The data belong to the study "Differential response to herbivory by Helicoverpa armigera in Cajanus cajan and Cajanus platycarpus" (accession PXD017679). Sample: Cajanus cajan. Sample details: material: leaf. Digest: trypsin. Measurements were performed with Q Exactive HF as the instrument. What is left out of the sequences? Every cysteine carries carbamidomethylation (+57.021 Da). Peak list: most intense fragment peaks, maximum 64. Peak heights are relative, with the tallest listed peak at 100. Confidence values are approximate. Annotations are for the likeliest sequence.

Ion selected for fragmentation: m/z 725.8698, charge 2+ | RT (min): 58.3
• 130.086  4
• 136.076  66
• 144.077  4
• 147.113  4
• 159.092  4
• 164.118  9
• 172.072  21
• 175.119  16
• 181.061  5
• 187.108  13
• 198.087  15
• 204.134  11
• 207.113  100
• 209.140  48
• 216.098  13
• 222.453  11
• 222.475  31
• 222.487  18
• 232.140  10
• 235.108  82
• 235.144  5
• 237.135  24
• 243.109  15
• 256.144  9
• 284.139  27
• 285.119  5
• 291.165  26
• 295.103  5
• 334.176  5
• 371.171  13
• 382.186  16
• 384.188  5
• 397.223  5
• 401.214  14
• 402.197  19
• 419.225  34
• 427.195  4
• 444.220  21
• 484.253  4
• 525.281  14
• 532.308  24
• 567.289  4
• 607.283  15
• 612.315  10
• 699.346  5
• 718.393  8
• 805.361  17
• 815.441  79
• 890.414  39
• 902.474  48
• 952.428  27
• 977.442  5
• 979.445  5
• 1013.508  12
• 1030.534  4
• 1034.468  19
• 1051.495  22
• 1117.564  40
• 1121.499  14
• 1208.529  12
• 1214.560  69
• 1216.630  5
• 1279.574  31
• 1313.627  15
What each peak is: 207.113 = a2, 235.108 = b2, 815.441 = y7, 136.076 = imm Y, 902.474 = y8, 1117.564 = y10, 419.225 = y4, 284.139 = internal-PW, 291.165 = y3, 532.308 = y5, 402.197 = y4-NH3, 198.087 = internal-SQ-H2O, 401.214 = y4-H2O, 525.281 = internal-PWIQ, 216.098 = internal-SQ, 371.171 = internal-SPW, 187.108 = y2-NH3, 1013.508 = y9-NH3, 204.134 = y2, 612.315 = internal-PWIQS, 256.144 = internal-PW-CO, 718.393 = y6, 397.223 = internal-PWI, 334.176 = b3, 1216.630 = y11, 1030.534 = y9, 130.086 = y1-NH3, 484.253 = internal-SPWI, 159.092 = imm W, 147.113 = y1
Interpretation: AYVSQSPWIQSGK
Match probability: 0.99
Other contenders: none in contention
Modifications: none; Molecular formula: C66H99N17O20; Monoisotopic mass: 1449.7252 Da; Observed mass: 1449.725 Da